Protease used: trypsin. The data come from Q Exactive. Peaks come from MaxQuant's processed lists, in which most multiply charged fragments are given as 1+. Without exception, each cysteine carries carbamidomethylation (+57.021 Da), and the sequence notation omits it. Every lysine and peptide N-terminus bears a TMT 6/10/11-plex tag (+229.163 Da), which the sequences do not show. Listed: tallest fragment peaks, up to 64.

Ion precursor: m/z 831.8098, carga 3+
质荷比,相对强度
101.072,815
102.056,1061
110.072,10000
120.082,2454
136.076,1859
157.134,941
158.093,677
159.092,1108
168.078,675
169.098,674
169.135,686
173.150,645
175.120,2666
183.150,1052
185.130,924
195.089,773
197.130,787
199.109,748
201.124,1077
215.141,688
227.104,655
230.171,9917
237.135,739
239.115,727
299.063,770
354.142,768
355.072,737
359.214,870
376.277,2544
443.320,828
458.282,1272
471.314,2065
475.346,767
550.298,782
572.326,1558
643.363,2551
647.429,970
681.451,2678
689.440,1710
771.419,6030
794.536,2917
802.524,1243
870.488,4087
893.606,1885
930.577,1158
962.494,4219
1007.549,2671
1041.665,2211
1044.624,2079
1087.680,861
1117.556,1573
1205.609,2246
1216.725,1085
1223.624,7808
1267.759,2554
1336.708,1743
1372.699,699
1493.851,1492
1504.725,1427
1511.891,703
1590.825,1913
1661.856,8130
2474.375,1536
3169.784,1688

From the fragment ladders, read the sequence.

The 3+ precursor ion, m/z 831.8098, has neutral mass 2492.408 Da.

y series | from C-terminus | start H2O + H+ (19.018):
y(n) 689.440: +670.422 = a gap (residues unknown)
y(n) 802.524: +113.084 = L/I
y(n) 930.577: +128.053 = Q
y(n) 1044.624: +114.047 = N
From the last y ion up to MH+: 1448.79 = a gap (residues unknown)

b ladder, read from the N-terminal end, beginning with a proton (1.007):
b1 359.214: +358.207 = E with the terminal +229.16
b2 458.282: +99.068 = V
b3 572.326: +114.044 = N
b4 643.363: +71.037 = A
b5 771.419: +128.056 = Q
b6 870.488: +99.069 = V
b7 1007.549: +137.061 = H
b9 1223.624: +216.075 = perhaps D + T, or E + S (order unknown)
b10 1336.708: +113.084 = L/I

b 1336.708 plus y 1044.624 differs from the neutral mass plus two protons by 113.09 = L/I

That gives EVNAQVH[216.075]LLNQL[670.422]; these steps do not settle the rest. Leu and Ile weigh the same, so both are written L.

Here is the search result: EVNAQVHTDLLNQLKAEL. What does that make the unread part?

- TD: calculated 216.075, observed 216.075
- K(+229.16)AEL: calculated 670.422, observed 670.422
Total: 2492.400 Da calculated, 2492.408 Da from the precursor.

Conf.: near certain, 99%
Identified fragments:
* 101.072 = imm Q
* 102.056 = imm E
* 110.072 = imm H
* 230.171 = whole tag
* 354.142 = int(HTD)
* 359.214 = b1
* 458.282 = b2
* 572.326 = b3
* 643.363 = b4
* 689.440 = y4
* 771.419 = b5
* 802.524 = y5
* 870.488 = b6
* 930.577 = y6
* 1007.549 = b7
* 1044.624 = y7
* 1205.609 = b9-H2O
* 1223.624 = b9
* 1336.708 = b10